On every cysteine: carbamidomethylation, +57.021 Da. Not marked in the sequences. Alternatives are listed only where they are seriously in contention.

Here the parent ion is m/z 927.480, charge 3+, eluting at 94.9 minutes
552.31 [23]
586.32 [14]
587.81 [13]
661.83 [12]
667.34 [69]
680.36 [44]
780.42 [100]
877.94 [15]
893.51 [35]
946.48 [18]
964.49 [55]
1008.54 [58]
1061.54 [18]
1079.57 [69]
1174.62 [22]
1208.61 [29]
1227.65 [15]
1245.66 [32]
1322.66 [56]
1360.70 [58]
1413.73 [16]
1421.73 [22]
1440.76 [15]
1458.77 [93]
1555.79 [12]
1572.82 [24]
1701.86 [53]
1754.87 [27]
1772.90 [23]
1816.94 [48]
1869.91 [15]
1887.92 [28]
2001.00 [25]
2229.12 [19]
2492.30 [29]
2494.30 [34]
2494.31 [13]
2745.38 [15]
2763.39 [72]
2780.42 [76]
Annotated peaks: 552.31 y4 | 667.34 y5 | 780.42 y6 | 893.51 y7 | 1008.54 y8 | 1079.57 y9 | 1208.61 y10 | 1322.66 y11 | 661.83 y11^2+ | 1421.73 y12 | 1816.94 y16 | 964.49 b8 | 1061.54 b9 | 1174.62 b10 | 587.81 b10^2+ | 1245.66 b11 | 680.36 b12^2+ | 1458.77 b13 | 1572.82 b14 | 1701.86 b15 | 1772.90 b16 | 1887.92 b17 | 2001.00 b18 | 2229.12 b20 | 946.48 b8-H2O | 1227.65 b11-H2O | 1440.76 b13-H2O | 1555.79 b14-NH3 | 1754.87 b16-H2O | 1869.91 b17-H2O | 2780.42 p
Proposed sequence: TWPEHLSLPLANVNEADILDYTLR
Assignment confidence: 0.99
Also possible: n/a
PTMs: none
Molecular formula: C126H194N32O39
Matched intensity: 81%
Neutral mass: 2779.418 Da
Residues the ladder does not order: T1-L8, Y21-R24

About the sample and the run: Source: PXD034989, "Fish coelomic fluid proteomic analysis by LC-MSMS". Digestion protease: trypsin. Instrument of acquisition: timsTOF Pro.